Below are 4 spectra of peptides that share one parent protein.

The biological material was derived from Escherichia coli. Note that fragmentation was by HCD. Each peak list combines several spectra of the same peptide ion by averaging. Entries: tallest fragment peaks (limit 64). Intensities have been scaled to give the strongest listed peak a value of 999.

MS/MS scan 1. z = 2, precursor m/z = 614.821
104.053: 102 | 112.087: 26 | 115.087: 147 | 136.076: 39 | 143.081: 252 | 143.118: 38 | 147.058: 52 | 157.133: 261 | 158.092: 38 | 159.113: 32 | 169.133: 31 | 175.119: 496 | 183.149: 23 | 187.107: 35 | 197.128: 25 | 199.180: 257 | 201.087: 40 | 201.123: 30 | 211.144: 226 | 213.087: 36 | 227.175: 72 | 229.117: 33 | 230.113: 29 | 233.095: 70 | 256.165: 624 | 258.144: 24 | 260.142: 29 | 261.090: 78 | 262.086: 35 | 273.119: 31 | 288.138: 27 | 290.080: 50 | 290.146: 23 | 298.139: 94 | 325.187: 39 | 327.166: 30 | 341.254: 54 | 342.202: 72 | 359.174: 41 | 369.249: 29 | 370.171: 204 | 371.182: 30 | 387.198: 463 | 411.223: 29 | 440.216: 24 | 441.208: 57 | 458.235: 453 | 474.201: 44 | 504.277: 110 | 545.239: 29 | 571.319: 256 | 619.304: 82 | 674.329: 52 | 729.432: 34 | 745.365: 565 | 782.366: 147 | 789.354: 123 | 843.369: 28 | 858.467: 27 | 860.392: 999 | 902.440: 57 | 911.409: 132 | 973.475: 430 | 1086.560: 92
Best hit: AALIDC(+71.04)LAPDR (very high)
Explained peaks:
mz,ion
860.392,y(7)
256.165,b(3)
745.365,y(6)
175.119,y(1)
387.198,y(3)
458.235,y(4)
973.475,y(8)
199.180,internal LI-CO
571.319,y(5)
143.081,b(2)
370.171,y(3)-NH3
115.087,a(2)
1086.560,y(9)
227.175,internal LI
342.202,internal LID
441.208,y(4)-NH3
341.254,a(4)
290.080,internal DC(+71.04)
474.201,internal DC(+71.04)LA
359.174,internal C(+71.04)LA
158.092,y(1)-NH3
213.087,internal PD
262.086,internal DC(+71.04)-CO
229.117,internal ID
273.119,y(2)-NH3
201.123,internal ID-CO
369.249,b(4)
260.142,internal C(+71.04)L-CO
843.369,y(7)-NH3
288.138,internal C(+71.04)L
112.087,immonium R-NH3
290.146,y(2)

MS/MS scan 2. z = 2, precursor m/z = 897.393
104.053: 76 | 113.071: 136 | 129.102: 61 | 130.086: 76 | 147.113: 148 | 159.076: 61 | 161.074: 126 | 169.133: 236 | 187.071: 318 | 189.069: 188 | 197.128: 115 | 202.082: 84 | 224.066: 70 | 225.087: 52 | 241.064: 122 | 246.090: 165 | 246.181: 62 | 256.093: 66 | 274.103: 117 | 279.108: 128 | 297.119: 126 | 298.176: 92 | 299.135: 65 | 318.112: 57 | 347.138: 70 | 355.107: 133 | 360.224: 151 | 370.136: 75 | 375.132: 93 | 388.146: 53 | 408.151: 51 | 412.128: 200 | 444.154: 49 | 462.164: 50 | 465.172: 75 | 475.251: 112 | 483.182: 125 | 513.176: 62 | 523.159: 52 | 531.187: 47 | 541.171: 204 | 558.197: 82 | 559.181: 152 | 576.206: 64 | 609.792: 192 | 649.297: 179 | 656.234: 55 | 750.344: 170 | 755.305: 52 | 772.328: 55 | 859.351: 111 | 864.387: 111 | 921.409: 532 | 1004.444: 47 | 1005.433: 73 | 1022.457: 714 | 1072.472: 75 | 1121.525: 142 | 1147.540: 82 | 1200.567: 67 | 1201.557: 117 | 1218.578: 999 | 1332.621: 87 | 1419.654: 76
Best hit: GMGESNPVTGNTC(+71.04)DNVK (very high)
Explained peaks:
mz,ion
1218.578,y(11)
1022.457,y(9)
921.409,y(8)
187.071,internal GE
169.133,internal PV-CO
609.792,y(11)^2+
189.069,b(2)
649.297,y(5)
750.344,y(6)
246.090,b(3)
559.181,b(6)-NH3
360.224,y(3)
147.113,y(1)
1121.525,y(10)
161.074,a(2)
274.103,internal GES
1201.557,y(11)-NH3
197.128,internal PV
475.251,y(4)
864.387,y(7)
375.132,b(4)
298.176,internal PVT
1332.621,y(12)
202.082,internal SN
558.197,b(6)-H2O
130.086,y(1)-NH3
104.053,immonium M
1419.654,y(13)
1005.433,y(9)-NH3
347.138,a(4)
1200.567,y(11)-H2O
256.093,internal GES-H2O
299.135,internal SNP
576.206,b(6)
246.181,y(2)
159.076,internal TG
129.102,y(1)-H2O
318.112,internal MGE
772.328,b(8)
656.234,b(7)-NH3
388.146,internal GESN
755.305,b(8)-NH3
462.164,b(5)
444.154,b(5)-H2O
1004.444,y(9)-H2O

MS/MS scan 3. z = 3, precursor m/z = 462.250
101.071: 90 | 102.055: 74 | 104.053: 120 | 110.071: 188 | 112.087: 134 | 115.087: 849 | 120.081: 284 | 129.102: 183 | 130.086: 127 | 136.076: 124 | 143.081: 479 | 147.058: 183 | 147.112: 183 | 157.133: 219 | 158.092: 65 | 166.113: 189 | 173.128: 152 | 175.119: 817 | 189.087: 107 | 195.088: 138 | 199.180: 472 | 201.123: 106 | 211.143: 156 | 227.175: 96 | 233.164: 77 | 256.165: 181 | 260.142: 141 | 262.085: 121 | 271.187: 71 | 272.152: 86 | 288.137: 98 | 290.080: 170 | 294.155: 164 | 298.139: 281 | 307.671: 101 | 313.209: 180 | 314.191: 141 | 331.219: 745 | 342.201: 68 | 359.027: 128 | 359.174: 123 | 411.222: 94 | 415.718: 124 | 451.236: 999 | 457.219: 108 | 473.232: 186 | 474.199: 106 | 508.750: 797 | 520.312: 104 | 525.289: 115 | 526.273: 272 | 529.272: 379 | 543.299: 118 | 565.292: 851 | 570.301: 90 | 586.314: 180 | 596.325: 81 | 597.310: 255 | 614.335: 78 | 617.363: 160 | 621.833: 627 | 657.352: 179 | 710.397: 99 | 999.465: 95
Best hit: AALIDC(+71.04)LAPDRR (very high)
Explained peaks:
mz,ion
451.236,y(7)^2+
565.292,y(9)^2+
115.087,a(2)
175.119,y(1)
508.750,y(8)^2+
331.219,y(2)
621.833,y(10)^2+
143.081,b(2)
199.180,internal LI-CO
526.273,y(4)-NH3
597.310,y(5)-NH3
166.113,y(2)^2+
256.165,b(3)
313.209,y(2)-H2O
657.352,y(11)^2+
290.080,internal DC(+71.04)
260.142,internal C(+71.04)L-CO
314.191,y(2)-NH3
112.087,immonium R-NH3
359.174,internal C(+71.04)LA
262.085,internal DC(+71.04)-CO
543.299,y(4)
525.289,y(4)-H2O
474.199,internal DC(+71.04)LA
307.671,y(5)^2+
710.397,y(6)-NH3
288.137,internal C(+71.04)L
227.175,internal LI
999.465,y(8)-NH3
272.152,y(4)^2+
596.325,y(5)-H2O
614.335,y(5)
342.201,internal LID
158.092,y(1)-NH3

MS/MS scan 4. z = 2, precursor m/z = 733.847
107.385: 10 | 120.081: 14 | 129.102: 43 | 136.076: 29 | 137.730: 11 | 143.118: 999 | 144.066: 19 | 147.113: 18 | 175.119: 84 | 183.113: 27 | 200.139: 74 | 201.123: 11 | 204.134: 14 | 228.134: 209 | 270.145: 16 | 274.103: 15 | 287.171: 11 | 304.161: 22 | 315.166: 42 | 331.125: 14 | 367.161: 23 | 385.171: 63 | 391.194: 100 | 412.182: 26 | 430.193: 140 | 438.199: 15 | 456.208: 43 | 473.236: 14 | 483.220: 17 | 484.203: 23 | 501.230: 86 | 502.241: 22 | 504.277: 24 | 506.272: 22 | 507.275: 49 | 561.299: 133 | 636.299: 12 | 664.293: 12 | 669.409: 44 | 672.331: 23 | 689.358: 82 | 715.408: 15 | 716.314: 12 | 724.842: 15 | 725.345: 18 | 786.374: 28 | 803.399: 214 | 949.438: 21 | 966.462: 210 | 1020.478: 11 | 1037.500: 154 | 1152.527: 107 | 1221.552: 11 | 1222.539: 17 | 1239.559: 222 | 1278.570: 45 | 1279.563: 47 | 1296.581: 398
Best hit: (+57.02)-IGSDAYNQGLSER (very high)
Explained peaks:
mz,ion
143.118,a(1)
1296.581,y(12)
1239.559,y(11)
803.399,y(7)
966.462,y(8)
228.134,b(2)
1037.500,y(9)
430.193,b(4)
561.299,y(5)
1152.527,y(10)
391.194,y(3)
501.230,b(5)
175.119,y(1)
689.358,y(6)
200.139,a(2)
1279.563,y(12)-NH3
1278.570,y(12)-H2O
315.166,b(3)
136.076,immonium Y
786.374,y(7)-NH3
183.113,internal LS-H2O
412.182,b(4)-H2O
504.277,y(4)
672.331,y(6)-NH3
304.161,y(2)
502.241,b(5) iso1
949.438,y(8)-NH3
725.345,p-H2O^2+ iso1
1222.539,y(11)-NH3
483.220,b(5)-H2O
724.842,p-H2O^2+
274.103,internal SDA
331.125,internal GSDA
473.236,a(5)
664.293,b(6)
636.299,a(6)
1221.552,y(11)-H2O
1020.478,y(9)-NH3
201.123,internal LS
287.171,a(3)

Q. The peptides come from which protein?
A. Outer membrane protein A (ompA, P0A910).

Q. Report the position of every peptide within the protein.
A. IGSDAYNQGLSER (264-276), GMGESNPVTGNTCDNVK (299-315), AALIDCLAPDR (318-328), AALIDCLAPDRR (318-329).

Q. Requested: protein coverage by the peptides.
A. That is 42 of 346 residues, so 12%.